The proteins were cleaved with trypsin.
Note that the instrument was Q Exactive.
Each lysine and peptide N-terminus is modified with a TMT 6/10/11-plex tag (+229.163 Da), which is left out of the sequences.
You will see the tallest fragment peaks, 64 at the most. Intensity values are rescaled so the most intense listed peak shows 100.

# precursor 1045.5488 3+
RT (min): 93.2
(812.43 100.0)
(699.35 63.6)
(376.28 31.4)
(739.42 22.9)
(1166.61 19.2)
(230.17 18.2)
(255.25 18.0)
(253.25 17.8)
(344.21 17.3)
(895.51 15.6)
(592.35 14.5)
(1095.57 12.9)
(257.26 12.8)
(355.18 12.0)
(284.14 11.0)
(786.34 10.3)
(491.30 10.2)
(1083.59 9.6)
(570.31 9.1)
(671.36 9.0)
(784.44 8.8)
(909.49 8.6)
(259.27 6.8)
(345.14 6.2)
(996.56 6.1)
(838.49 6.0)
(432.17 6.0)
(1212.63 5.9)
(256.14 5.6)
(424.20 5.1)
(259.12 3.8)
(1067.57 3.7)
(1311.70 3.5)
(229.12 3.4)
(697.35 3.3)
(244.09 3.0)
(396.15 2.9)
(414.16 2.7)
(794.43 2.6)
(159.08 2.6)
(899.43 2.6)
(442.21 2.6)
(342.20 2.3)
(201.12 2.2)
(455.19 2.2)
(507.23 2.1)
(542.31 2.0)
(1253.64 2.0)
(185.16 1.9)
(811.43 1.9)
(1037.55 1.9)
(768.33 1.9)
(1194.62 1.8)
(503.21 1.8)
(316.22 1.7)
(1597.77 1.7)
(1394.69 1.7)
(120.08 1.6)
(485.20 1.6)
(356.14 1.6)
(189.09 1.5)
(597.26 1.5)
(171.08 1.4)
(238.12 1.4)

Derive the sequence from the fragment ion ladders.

The precursor's neutral mass is 3133.625 Da, given m/z 1045.5488 and charge 3+.

y ions, from the C-terminus, starting at water plus a proton (19.018):
y1 376.28: +357.26 = K(+229.16)
y2 491.30: +115.02 = D
y3 592.35: +101.05 = T
y4 739.42: +147.07 = F
y5 838.49: +99.07 = V
y6 895.51: +57.02 = G
y7 996.56: +101.05 = T
y8 1083.59: +87.03 = S
y9 1212.63: +129.04 = E
y10 1311.70: +99.07 = V
Delta (MH+ - last y): 1822.93 = an unresolved gap

b-ion ladder, read starting at the N-terminus, from a single proton (1.007):
b1 344.21: +343.20 = N with the terminal +229.16
b3 570.31: +226.10 = a gap that could be E + P
b4 699.35: +129.04 = E
b5 812.43: +113.08 = L/I
b6 909.49: +97.06 = P
b7 1095.57: +186.08 = W
b8 1166.61: +71.04 = A
b9 1253.64: +87.03 = S
b? 1597.77: +344.13 = an unresolved gap

b 1597.77 plus y 1311.70 differs from the neutral mass plus two protons by 226.17 = a mass that would fit L/I + L/I

Reading, N- to C-terminus: N[226.10 Da]ELPWAS[344.13 Da][226.17 Da]VESTGVFTDK (unresolved stretches are given as masses). Mass does not tell L from I, so L stands for either.

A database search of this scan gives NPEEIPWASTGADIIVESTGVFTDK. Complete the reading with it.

226.10 = PE (calculated 226.095)
344.13 = TGAD (calculated 344.133)
226.17 = II (calculated 226.168)
Whole peptide: calculated 3133.623 Da, measured 3133.625.

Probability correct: 0.99
Annotated peaks:
812.43  b5
699.35  b4
376.28  y1
739.42  y4
1166.61  b8
230.17  cleaved tag
344.21  b1
895.51  y6
592.35  y3
1095.57  b7
355.18  int(PWA)
284.14  int(PW)
491.30  y2
1083.59  y8
570.31  b3
671.36  a4
784.44  a5
909.49  b6
345.14  int(TGAD)
996.56  y7
838.49  y5
1212.63  y9
256.14  int(PW-CO)
1067.57  a7
1311.70  y10
229.12  int(DI)
244.09  int(GAD)
794.43  b5-H2O
159.08  int(AS)
442.21  int(PWAS)
342.20  int(DII)
201.12  int(DI-CO)
542.31  a3
1253.64  b9
1194.62  y9-H2O
316.22  a1
1597.77  b13
120.08  imm. F
356.14  int(PEE)
189.09  int(ST)
171.08  int(ST-H2O)